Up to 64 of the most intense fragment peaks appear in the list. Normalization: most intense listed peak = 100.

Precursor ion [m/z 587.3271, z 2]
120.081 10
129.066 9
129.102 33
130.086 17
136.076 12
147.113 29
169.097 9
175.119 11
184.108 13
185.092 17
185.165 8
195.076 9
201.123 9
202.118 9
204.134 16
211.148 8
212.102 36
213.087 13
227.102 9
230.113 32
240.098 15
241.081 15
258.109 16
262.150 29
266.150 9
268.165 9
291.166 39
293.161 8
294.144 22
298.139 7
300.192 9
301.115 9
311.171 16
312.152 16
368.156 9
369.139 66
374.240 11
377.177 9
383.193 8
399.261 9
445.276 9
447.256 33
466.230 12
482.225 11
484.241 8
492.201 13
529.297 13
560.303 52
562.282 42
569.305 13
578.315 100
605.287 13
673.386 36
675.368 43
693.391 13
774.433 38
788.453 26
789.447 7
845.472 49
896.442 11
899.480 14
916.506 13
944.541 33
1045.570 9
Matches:
1) QTVATLGENIK (very strong, 99%)
Calculated mass: 1172.6401 Da
Precursor error: -0.4 ppm
Matched intensity: 45%
Cleavages seen: 7 of 10
Observed mass: 1172.640 Da
Fragment matches: y1-H2O+ (129.102), y1-NH3+ (130.086), y1+ (147.113), int. TV (201.123), a2+ (202.118), b2-H2O+ (212.102), b2-NH3+ (213.087), b2+ (230.113), int. GEN (301.115), b3-H2O+ (311.171), b3-NH3+ (312.152), y3+ (374.240), b4-NH3+ (383.193), b5-NH3+ (484.241), y5+ (560.303), precursor-H2O++ (578.315), y6+ (673.386), y7+ (774.433), y8+ (845.472), b9-H2O+ (896.442), y9+ (944.541)
Probably mixed in: KPGLPEAPTNM[+15.9949]LDDSR (3+), giving y1+ (175.119), y2+ (262.150), y3+ (377.177), y4+ (492.201), y5+ (605.287), b7+ (693.391)

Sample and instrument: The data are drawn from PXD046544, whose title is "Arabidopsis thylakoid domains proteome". The sample under study is from Arabidopsis thaliana. Sample conditions: strain: Col-0; genotype: wild type; material: thylakoid stroma lamellae fraction. Protease used: trypsin. Instrument: Q Exactive; fragmentation: HCD.